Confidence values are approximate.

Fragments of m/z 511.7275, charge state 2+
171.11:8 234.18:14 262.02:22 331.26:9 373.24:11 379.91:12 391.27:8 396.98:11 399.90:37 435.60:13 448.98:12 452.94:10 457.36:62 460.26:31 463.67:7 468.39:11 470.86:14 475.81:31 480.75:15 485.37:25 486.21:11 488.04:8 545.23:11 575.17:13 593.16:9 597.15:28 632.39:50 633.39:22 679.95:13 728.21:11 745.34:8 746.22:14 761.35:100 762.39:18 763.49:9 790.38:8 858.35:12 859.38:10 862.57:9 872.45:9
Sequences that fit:
  C(cam)TEGDEAIK	0.99
Mods: carbamidomethylation on C1
Theoretical neutral mass: 1021.4386 Da
Mass error: +1.8 ppm
Share of listed intensity explained: 46%
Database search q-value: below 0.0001
Protein: Collagen alpha-2(IV) chain (COL4A2, P08572)
Location: 485-493
Taxon: Homo sapiens
Precursor neutral mass: 1021.440 Da
Matched peaks:
a2	234.18
b2	262.02
y3	331.26
b3-H2O	373.24
b3	391.27
y4	460.26
b5-H2O	545.23
y5	575.17
y6	632.39
y6 isotope	633.39
b7-H2O	745.34
y7	761.35
y7 isotope	762.39
b8-H2O	858.35
y8	862.57

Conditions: Organism(s): Homo sapiens. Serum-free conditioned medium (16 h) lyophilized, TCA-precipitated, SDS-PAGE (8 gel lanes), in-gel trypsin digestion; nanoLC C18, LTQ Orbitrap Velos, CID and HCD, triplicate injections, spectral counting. Cleavage enzyme: trypsin. The instrument was LTQ Orbitrap Velos. Fragment tolerance: 0.5 m/z.